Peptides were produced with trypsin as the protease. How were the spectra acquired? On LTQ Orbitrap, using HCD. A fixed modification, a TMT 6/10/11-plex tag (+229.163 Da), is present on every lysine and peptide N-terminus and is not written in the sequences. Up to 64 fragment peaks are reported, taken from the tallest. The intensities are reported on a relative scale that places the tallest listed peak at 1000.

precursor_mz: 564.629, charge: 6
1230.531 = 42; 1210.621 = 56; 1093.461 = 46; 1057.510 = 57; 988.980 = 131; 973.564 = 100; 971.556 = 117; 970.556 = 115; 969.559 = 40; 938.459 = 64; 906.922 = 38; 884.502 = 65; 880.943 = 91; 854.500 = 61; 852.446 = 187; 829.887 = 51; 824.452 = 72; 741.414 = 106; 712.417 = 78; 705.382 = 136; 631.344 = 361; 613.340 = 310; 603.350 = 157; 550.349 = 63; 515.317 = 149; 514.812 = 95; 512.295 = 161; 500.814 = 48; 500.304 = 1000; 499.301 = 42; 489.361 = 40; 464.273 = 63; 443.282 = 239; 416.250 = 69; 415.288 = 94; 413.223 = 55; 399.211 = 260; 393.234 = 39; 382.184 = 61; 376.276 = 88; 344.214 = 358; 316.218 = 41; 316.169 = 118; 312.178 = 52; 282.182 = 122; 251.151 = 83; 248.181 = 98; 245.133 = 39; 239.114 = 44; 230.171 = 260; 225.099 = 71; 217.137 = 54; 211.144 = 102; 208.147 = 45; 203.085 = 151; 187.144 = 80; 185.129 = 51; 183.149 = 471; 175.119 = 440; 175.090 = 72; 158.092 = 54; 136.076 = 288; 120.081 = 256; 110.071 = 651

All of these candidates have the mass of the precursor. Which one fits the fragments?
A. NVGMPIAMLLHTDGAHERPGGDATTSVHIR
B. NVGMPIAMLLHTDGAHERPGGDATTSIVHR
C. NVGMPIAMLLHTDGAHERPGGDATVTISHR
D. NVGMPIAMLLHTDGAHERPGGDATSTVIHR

Best fit: C
Looking at matched b and y ions, we get 13 for A, 14 for B, 16 for C and 14 for D.

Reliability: 99%
Peaks accounted for: 110.071 = Imm-H, 158.092 = y(1)-NH3, 175.090 = internal-AM-CO, 175.119 = y(1), 183.149 = internal-PI-CO, 185.129 = internal-IA, 203.085 = internal-AM, 211.144 = internal-PI, 217.137 = internal-ML-CO, 225.099 = internal-SH, 230.171 = intact tag, 239.114 = internal-HT, 245.133 = internal-ML, 251.151 = internal-LH, 282.182 = internal-PIA, 312.178 = y(2), 316.169 = internal-IAM, 316.218 = a(1), 344.214 = b(1), 382.184 = y(3)-NH3, 399.211 = y(3), 413.223 = internal-MPIA, 415.288 = a(2), 443.282 = b(2), 500.304 = b(3), 512.295 = y(4), 603.350 = a(4), 613.340 = y(5), 631.344 = b(4), 712.417 = y(6), 824.452 = b(6)-NH3, 880.943 = y(17) 2+, 884.502 = y(8), 938.459 = y(18) 2+, 988.980 = y(19) 2+, 1057.510 = y(20) 2+, 1210.621 = y(12)